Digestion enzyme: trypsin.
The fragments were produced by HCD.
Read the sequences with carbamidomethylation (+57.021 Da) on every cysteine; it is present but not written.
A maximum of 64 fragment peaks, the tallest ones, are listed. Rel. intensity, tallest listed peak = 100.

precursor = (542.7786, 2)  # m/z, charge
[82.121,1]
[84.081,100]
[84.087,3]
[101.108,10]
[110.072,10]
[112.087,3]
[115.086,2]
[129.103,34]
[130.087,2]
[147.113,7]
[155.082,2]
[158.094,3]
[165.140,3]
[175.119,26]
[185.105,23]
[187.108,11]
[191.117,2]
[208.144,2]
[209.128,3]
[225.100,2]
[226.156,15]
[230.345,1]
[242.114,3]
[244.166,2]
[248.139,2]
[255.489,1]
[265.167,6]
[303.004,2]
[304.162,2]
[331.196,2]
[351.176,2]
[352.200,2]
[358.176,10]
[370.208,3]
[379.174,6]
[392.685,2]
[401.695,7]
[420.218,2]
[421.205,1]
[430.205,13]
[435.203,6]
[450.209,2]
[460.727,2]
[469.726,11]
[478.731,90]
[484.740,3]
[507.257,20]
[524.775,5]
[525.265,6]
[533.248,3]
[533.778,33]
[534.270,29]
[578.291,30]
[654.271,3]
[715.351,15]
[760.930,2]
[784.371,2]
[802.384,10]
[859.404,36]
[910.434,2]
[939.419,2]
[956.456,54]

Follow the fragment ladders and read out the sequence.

The 2+ precursor at m/z 542.7786 corresponds to a neutral mass of 1083.543 Da.

Series: y; read from: C-terminus; start: water plus a proton (19.018):
y1 175.119: +156.101 = R
y? 420.218: +245.099 = perhaps M + N (order unknown)
y? 507.257: +87.039 = S
y? 578.291: +71.034 = A
y? 715.351: +137.060 = H
y? 802.384: +87.033 = S
y? 859.404: +57.020 = G
y? 956.456: +97.052 = P
From: last y ion; to: whole peptide (MH+); difference: 128.09 = K

b series | from N-terminus | start H+ (1.007):
b2 226.156: +225.149 = perhaps K + P (order unknown)
b4 370.208: +144.052 = perhaps G + S (order unknown)
b? 910.434: +540.226 = a gap that this step does not resolve
Mass difference, last b ion to MH+ minus H2O: 156.11 = R

Putting the steps together: KPGSHAS<245.099>R. This is not a full sequence.

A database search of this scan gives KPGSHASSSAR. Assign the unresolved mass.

- SSA: calculated 245.101, observed 245.099
Its calculated mass is 1083.542 Da, and the precursor gives 1083.543.

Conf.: 0.99
What each peak is:
  84.081 K-NH3 immonium
  101.108 a1
  110.072 H immonium
  112.087 R-NH3 immonium
  155.082 PG internal
  158.094 y1-NH3
  175.119 y1
  208.144 b2-H2O
  209.128 b2-NH3
  225.100 SH internal
  226.156 b2
  242.114 PGS internal
  265.167 b3-H2O
  352.200 b4-H2O
  358.176 y7 2+
  370.208 b4
  379.174 PGSH internal
  392.685 y8-H2O 2+
  401.695 y8 2+
  420.218 y4
  430.205 y9 2+
  450.209 PGSHA internal
  469.726 y10-H2O 2+
  478.731 y10 2+
  507.257 y5
  533.778 parent-H2O 2+
  534.270 parent-NH3 2+
  578.291 y6
  715.351 y7
  784.371 y8-H2O
  802.384 y8
  859.404 y9
  910.434 b10
  956.456 y10